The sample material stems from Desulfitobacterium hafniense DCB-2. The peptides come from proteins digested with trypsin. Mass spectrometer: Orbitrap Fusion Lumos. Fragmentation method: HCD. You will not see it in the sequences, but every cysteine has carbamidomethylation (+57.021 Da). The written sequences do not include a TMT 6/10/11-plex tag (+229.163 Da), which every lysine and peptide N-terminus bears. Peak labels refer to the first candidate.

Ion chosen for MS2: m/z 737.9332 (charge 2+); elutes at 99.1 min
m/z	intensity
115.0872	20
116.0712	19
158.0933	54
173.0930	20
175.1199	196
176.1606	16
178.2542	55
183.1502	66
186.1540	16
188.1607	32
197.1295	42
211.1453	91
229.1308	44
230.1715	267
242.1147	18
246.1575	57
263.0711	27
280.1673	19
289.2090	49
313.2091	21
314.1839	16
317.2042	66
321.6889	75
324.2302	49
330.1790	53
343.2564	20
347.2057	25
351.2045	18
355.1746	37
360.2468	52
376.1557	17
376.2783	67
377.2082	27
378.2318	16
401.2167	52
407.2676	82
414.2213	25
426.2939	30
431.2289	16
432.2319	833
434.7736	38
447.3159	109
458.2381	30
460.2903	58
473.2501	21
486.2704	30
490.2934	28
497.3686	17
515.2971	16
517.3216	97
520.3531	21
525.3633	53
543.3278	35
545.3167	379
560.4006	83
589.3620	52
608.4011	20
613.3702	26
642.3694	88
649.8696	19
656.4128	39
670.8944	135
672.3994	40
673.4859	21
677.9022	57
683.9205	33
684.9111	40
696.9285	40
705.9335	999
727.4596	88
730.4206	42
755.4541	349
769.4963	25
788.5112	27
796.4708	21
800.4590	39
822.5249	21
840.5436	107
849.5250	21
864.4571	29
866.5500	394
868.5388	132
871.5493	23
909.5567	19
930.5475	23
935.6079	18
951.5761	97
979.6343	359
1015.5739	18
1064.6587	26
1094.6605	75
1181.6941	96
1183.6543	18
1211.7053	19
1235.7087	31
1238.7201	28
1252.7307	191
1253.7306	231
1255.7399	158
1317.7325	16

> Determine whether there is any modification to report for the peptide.
Yes, oxidation on M7.

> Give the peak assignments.
175.1199 is y1, 246.1575 is y2, 347.2057 is y3, 460.2903 is y4, 930.5475 is y8, 317.2042 is b1, 432.2319 is b2, 545.3167 is b3, 642.3694 is b4, 755.4541 is b5, 868.5388 is b6, 1015.5739 is b7, 158.0933 is y1-NH3, 229.1308 is y2-NH3, 330.1790 is y3-NH3, 543.3278 is y5-CH4SO, 656.4128 is y6-CH4SO, 769.4963 is y7-CH4SO, 866.5500 is y8-CH4SO, 979.6343 is y9-CH4SO, 1094.6605 is y10-CH4SO, 414.2213 is b2-H2O, 951.5761 is b7-CH4SO, 1064.6587 is b8-CH4SO, 1211.7053 is b9-H2O, 289.2090 is a1, 517.3216 is a3, 727.4596 is a5, 840.5436 is a6, 705.9335 is parent-CH4SO 2+, 324.2302 is int IPI, 230.1715 is intact tag

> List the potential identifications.
SDIPIIM(ox)LTAR
P(correct): 0.99

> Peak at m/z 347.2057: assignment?
The signal at m/z 347.2057 is annotated y3: the last 3 residues (TAR), charge 1+.

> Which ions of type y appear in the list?
y1, y2, y3, y4 and y8.